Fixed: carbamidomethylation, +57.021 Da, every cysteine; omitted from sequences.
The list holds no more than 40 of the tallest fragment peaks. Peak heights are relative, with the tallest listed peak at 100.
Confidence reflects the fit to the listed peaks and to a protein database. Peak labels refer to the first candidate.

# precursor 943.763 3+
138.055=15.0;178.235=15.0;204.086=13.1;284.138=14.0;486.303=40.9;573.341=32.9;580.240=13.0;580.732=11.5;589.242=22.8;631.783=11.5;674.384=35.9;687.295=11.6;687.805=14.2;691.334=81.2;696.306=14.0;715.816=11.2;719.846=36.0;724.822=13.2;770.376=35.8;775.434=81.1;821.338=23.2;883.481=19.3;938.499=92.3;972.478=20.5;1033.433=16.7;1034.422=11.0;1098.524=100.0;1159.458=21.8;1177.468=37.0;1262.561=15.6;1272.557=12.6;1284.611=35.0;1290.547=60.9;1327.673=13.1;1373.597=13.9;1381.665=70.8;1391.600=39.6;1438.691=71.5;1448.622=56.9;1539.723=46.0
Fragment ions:
* 486.30 = y4
* 573.34 = y5 +S
* 674.38 = y6 +T
* 775.43 = y7 +T
* 938.50 = y8 +Y
* 1098.52 = y9 +C
* 1284.61 = y10 +W
* 1381.67 = y11 +P
* 691.33 = y11++
* 1438.69 = y12 +G
* 719.85 = y12++
* 1539.72 = y13 +T
* 770.38 = y13++
* 821.34 = b6
* 1033.43 = b8 +PD
* 1177.47 = b10 +GS
* 589.24 = b10++
* 1290.55 = b11 +I
* 1391.60 = b12 +T
* 696.31 = b12++
* 1448.62 = b13 +G
* 724.82 = b13++
* 1159.46 = b10-H2O
* 580.24 = b10-H2O++
* 580.73 = b10-NH3++
* 1272.56 = b11-H2O
* 1373.60 = b12-H2O
* 687.30 = b12-H2O++
* 687.81 = b12-NH3++
* 715.82 = b13-H2O++
* 1262.56 = b22-H2O++
* 284.14 = int. PW
Best match: ENFCRNPDGSITGPWCYTTSPTLR (confident)
Calculated mass: 2828.2646 Da; Share of listed intensity explained: 91%; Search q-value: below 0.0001; Measured neutral mass: 2828.267 Da; Stretches of unproven order: E1-N6, P7-D8, G9-S10, P21-R24

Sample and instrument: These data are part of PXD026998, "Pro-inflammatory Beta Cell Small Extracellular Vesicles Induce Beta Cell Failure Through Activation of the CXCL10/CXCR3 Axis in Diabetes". The sample analysed here came from Mus musculus. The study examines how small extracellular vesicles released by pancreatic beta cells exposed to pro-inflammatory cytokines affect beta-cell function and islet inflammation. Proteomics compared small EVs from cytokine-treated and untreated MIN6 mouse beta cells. Experimental condition: strain: MIN6; material: small extracellular vesicles from beta cells; treatment: pro-inflammatory cytokines. Protease used: trypsin. Recorded with HCD fragmentation (instrument: Orbitrap Fusion Lumos).